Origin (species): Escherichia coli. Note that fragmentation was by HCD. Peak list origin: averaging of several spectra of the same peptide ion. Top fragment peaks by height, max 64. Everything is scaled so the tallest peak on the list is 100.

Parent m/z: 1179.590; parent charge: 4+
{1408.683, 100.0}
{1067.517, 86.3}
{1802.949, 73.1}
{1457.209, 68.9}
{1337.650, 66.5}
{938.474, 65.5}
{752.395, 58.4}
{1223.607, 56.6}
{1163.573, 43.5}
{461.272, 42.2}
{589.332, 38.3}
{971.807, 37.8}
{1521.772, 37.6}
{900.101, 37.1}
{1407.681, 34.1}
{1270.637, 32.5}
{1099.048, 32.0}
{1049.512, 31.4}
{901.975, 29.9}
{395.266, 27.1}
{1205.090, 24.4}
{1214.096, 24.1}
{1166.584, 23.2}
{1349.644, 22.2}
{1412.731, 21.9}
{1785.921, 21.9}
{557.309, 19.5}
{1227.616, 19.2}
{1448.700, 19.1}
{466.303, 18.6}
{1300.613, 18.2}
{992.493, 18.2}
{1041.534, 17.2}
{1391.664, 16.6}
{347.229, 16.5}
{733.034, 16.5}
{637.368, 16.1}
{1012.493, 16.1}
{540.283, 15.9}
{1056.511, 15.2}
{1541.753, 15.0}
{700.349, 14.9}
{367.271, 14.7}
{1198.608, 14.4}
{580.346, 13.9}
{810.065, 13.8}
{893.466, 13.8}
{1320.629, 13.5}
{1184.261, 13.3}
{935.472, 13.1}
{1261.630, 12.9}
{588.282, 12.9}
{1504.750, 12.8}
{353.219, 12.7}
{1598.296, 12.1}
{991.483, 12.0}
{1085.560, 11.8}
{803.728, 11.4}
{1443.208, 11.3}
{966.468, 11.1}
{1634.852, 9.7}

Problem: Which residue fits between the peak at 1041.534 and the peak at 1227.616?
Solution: The spacing comes out at 186.082. That corresponds to tryptophan (W), residue mass 186.079.

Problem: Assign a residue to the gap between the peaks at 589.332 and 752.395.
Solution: Observed difference: 163.063. Matching residue: tyrosine (Y). Residue mass: 163.063.

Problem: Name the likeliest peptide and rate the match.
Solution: SKPPFPATSGAWGKPTC(+57.02)VNNVETLC(+57.02)NVPAILANGVEWYQNISK [firm, 99%]

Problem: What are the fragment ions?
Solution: 347.229 = y3, 461.272 = y4, 589.332 = y5, 752.395 = y6, 938.474 = y7, 1067.517 = y8, 1166.584 = y9, 1223.607 = y10, 1337.650 = y11, 1408.683 = y12, 1521.772 = y13, 1634.852 = y14, 1802.949 = y16, 901.975 = y16 2+, 557.309 = b5, 1041.534 = b11, 1227.616 = b12, 1412.731 = b14, 935.472 = b18 2+, 992.493 = b19 2+, 1049.512 = b20 2+, 1099.048 = b21 2+, 733.034 = b21 3+, 1163.573 = b22 2+, 1214.096 = b23 2+, 1270.637 = b24 2+, 1407.681 = b26 2+, 1457.209 = b27 2+, 971.807 = b27 3+, 1320.629 = y11-NH3, 1391.664 = y12-NH3, 1504.750 = y13-NH3, 1785.921 = y16-NH3, 893.466 = y16-NH3 2+, 540.283 = b5-NH3, 1205.090 = b23-H2O 2+, 1261.630 = b24-H2O 2+, 1448.700 = b27-NH3 2+, 395.266 = PAIL internal, 466.303 = PAILA internal, 580.346 = PAILAN internal